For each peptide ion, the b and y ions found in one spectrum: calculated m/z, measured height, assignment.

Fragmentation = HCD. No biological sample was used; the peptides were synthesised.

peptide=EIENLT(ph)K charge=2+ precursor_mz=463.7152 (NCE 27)
147.113	40	y1
243.134	29	b2
328.127	28	y2
441.211	24	y3
555.254	100	y4
684.296	89	y5
797.380	11	y6

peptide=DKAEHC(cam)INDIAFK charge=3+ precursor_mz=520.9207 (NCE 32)
147.113	60	y1
183.113	2	y3++
244.129	12	b2
291.138	19	b5++
294.181	48	y2
315.166	7	b3
365.218	39	y3
371.153	35	b6++
427.695	8	b7++
444.209	10	b4
478.302	32	y4
484.716	16	b8++
490.747	8	y8++
542.230	78	b9++
559.277	54	y9++
581.268	40	b5
593.329	21	y5
598.772	10	b10++
623.798	8	y10++
634.290	13	b11++
659.316	100	y11++
707.372	78	y6
723.364	5	y12++
741.298	17	b6
820.456	34	y7
854.383	4	b7
968.425	4	b8
980.487	26	y8
1083.452	10	b9
1117.546	3	y9
1267.574	6	b11

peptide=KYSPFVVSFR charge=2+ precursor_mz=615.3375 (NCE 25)
175.119	8	y1
292.166	51	b2
322.187	3	y2
379.198	44	b3
409.219	10	y3
426.242	17	y7++
469.758	21	y8++
508.288	14	y4
551.290	1	y9++
623.319	3	b5
722.387	4	b6
754.425	7	y6
821.456	4	b7
851.477	82	y7
938.509	100	y8
1101.573	62	y9

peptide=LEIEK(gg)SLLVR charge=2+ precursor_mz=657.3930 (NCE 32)
175.119	25	y1
243.134	100	b2
274.187	19	y2
356.218	12	b3
387.271	22	y3
415.266	15	y6++
479.788	15	y7++
485.261	16	b4
500.355	16	y4
536.330	46	y8++
587.388	83	y5
727.398	5	b5
829.525	72	y6
958.568	90	y7
1040.599	4	b8
1071.652	83	y8
1200.695	10	y9

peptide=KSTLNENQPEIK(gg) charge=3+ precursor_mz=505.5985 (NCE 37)
131.081	2	y1++
216.134	11	b2
261.156	100	y1
272.658	10	b5++
300.671	5	y4++
317.182	13	b3
337.179	2	b6++
374.240	69	y2
394.201	5	b7++
430.266	25	b4
458.230	9	b8++
503.282	3	y3
544.309	22	b5
600.335	56	y4
673.352	33	b6
787.394	24	b7
915.453	10	b8
1141.548	2	b10

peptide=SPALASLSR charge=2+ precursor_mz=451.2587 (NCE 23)
175.119	2	y1
185.092	30	b2
256.129	55	b3
262.151	5	y2
323.698	1	y6++
359.216	6	y7++
369.213	34	b4
375.235	7	y3
407.743	68	y8++
440.250	20	b5
462.267	46	y4
527.282	2	b6
533.304	100	y5
646.388	37	y6
717.425	41	y7
814.478	1	y8

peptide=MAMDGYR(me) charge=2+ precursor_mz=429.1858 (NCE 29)
189.135	18	y1
203.085	36	b2
328.147	3	y5++
334.125	2	b3
352.198	1	y2
409.219	60	y3
524.246	59	y4
655.287	100	y5
726.324	85	y6

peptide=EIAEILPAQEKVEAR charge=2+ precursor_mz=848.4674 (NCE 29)
175.119	2	y1
243.134	8	b2
246.156	5	y2
314.171	16	b3
375.199	2	y3
443.214	28	b4
474.267	2	y4
514.280	15	y9++
556.298	20	b5
570.822	8	y10++
602.362	3	y5
627.364	3	y11++
669.382	4	b6
691.886	3	y12++
727.404	9	y13++
731.405	2	y6
859.463	2	y7
930.500	4	y8
1027.553	100	y9
1140.637	30	y10
1253.721	10	y11
1382.764	4	y12
1453.801	9	y13

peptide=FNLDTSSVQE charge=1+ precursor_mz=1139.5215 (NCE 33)
262.119	100	b2
276.119	20	y2
375.203	28	b3
490.230	23	b4
591.277	13	b5
765.341	6	b7